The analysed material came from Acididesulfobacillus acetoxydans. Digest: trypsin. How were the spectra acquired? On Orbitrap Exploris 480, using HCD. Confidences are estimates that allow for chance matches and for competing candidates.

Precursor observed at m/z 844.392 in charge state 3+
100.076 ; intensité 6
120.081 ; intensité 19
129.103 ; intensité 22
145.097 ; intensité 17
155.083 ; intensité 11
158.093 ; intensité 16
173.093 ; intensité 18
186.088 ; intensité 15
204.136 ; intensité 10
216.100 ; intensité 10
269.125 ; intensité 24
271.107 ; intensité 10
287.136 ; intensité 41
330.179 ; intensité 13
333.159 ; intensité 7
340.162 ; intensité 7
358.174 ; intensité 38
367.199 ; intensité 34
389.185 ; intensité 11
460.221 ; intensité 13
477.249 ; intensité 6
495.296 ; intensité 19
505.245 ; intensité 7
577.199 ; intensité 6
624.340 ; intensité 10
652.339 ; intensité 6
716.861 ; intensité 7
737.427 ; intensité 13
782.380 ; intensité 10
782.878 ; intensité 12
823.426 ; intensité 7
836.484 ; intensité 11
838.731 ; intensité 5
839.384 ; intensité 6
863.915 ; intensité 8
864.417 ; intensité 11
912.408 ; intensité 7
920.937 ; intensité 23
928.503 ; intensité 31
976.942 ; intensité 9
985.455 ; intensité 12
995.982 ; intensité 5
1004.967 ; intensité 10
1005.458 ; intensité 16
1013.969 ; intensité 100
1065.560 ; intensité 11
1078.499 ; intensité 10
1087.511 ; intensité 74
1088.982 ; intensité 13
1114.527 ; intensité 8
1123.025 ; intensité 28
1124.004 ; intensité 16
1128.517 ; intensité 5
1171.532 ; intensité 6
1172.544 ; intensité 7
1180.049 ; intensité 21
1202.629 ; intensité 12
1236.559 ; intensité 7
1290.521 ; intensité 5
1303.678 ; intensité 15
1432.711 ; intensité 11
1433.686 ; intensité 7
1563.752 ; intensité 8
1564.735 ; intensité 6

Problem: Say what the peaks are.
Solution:
* 120.081 = immonium F
* 129.103 = y1-H2O
* 145.097 = a2
* 155.083 = b2-H2O
* 158.093 = int NA-CO
* 173.093 = b2
* 186.088 = int NA
* 204.136 = y2
* 216.100 = int TN
* 269.125 = b3-H2O
* 287.136 = b3
* 330.179 = a4
* 333.159 = int NAF
* 340.162 = b4-H2O
* 358.174 = b4
* 367.199 = y3
* 477.249 = a5
* 495.296 = y4
* 505.245 = b5
* 624.340 = y5
* 652.339 = y11 2+
* 716.861 = y12 2+
* 737.427 = y6
* 782.380 = y13 2+
* 782.878 = y13 2+ iso1
* 836.484 = y7
* 863.915 = y14 2+
* 864.417 = y14 2+ iso1
* 920.937 = y15 2+
* 976.942 = y16-NH3 2+
* 985.455 = y16 2+
* 1004.967 = y17-H2O 2+
* 1005.458 = y17-NH3 2+
* 1013.969 = y17 2+
* 1065.560 = y9
* 1078.499 = y18-H2O 2+
* 1087.511 = y18 2+
* 1123.025 = y19 2+
* 1171.532 = y20-NH3 2+
* 1180.049 = y20 2+
* 1202.629 = y10
* 1303.678 = y11
* 1432.711 = y12
* 1563.752 = y13

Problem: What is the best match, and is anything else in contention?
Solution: ATNAFGENYMETHNDVLEKYGK (high, 99%)

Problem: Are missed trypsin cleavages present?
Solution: Missed cleavages: 1; C-terminal to K19.

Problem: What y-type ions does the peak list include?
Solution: y2, y3, y4, y5, y6, y7, y9, y10, y11, y12, y13, y14, y15, y16, y17, y18, y19 and y20.